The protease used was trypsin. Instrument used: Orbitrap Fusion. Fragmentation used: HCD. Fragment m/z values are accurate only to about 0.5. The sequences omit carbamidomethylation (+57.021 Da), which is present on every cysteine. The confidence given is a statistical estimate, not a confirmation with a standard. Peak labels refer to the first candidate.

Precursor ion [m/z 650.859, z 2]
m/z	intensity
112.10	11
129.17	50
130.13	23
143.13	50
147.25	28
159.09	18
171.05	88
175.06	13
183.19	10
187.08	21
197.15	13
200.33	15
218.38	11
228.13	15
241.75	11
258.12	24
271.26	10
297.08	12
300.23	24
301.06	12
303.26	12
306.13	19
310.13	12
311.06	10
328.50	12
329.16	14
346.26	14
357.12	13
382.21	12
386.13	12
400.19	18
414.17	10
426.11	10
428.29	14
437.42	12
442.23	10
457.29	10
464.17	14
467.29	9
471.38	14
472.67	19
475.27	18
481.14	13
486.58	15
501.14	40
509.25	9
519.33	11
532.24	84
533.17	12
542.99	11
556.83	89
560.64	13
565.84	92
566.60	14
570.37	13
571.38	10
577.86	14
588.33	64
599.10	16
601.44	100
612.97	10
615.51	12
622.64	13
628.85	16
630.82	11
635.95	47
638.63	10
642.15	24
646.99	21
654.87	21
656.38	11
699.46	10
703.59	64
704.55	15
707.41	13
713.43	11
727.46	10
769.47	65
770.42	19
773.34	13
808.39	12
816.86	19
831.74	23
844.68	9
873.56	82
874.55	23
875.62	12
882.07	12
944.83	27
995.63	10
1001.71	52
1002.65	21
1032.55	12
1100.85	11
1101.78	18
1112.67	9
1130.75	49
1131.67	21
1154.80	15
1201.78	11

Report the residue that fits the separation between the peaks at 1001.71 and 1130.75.
With a residue mass of 129.04, glutamate (E) matches the gap of 129.04.

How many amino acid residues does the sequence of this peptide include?
13 residues in total.

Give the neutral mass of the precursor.
Mass (neutral) 1299.703 Da, computed as (m/z − 1.00728) × 2.

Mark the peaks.
y1+ +K at 147.25 | y2+ +A at 218.38 | y3+ +K at 346.26 | y4+ +E at 475.27 | y5+ +L at 588.33 | y6+ +D at 703.59 | y8+ +GI at 873.56 | y9+ +A at 944.83 | y10+ +G at 1001.71 | y11+ +E at 1130.75 | y11++ at 565.84 | y12+ +A at 1201.78 | y12++ at 601.44 | b2+ +VA at 171.05 | b3+ +E at 300.23 | b4+ +G at 357.12 | b5+ +A at 428.29 | b8+ +GID at 713.43 | b12+ at 1154.80 | y1-H2O+ at 129.17 | y2-H2O+ at 200.33 | b6-H2O+ at 467.29 | a2+ at 143.13 | precursor-H2O++ at 642.15 | y6+ M+1 at 704.55 | y8+ M+1 at 874.55 | y10+ M+1 at 1002.65 | y11+ M+1 at 1131.67

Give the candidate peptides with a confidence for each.
VAEGAGIDLEKAK (confident, 99%)

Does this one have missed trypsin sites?
Missed cleavages: 1; C-terminal to K11.

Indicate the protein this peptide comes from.
Catalase (katA, A0A1S1NVM4), residues 485 to 497.